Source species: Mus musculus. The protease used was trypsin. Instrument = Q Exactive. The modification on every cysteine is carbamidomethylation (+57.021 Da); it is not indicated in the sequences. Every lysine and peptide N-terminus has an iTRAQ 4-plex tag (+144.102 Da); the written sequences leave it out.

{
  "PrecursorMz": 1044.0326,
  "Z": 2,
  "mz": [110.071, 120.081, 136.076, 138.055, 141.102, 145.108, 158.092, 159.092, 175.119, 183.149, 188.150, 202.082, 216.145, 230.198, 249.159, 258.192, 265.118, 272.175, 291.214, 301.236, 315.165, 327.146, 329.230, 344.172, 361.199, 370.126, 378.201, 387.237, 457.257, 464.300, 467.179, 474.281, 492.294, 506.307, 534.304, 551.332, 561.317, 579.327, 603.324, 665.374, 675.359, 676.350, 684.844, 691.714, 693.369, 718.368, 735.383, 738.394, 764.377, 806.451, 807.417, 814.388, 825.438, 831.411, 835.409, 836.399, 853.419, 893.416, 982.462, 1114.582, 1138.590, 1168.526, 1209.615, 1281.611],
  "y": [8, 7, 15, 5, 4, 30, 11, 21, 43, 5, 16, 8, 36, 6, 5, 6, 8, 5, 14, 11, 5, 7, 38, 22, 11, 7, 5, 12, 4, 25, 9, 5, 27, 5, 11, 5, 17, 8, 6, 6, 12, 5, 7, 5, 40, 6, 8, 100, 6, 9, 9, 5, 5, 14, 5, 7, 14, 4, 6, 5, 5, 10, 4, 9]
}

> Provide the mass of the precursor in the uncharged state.
First m/z − 1.00728, then × 2: 2086.051 Da.

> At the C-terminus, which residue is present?
Arginine, i.e. R.

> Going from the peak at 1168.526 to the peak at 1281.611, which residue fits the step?
Peak-to-peak difference 113.085; matches leucine or isoleucine (L/I), residue mass 113.084.

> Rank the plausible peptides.
1) ALYSNILGEEN[Deamidated]TYLWR (prob. 0.99)

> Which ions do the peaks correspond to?
y1 at 175.12; y2 at 361.20; y3 at 474.28; y5 at 738.39; y6 at 853.42; y7 at 982.46; y9 at 1168.53; y10 at 1281.61; b1 at 216.15; b2 at 329.23; b3 at 492.29; b4 at 579.33; b5 at 693.37; b6 at 806.45; y1-NH3 at 158.09; y2-NH3 at 344.17; y3-NH3 at 457.26; y6-H2O at 835.41; y6-NH3 at 836.40; b4-H2O at 561.32; b5-H2O at 675.36; a1 at 188.15; a2 at 301.24; a3 at 464.30; a4 at 551.33; a5 at 665.37; internal SN at 202.08; internal TY at 265.12; internal SNI at 315.17; internal TYL at 378.20; immonium Y at 136.08; immonium W at 159.09; intact tag at 145.11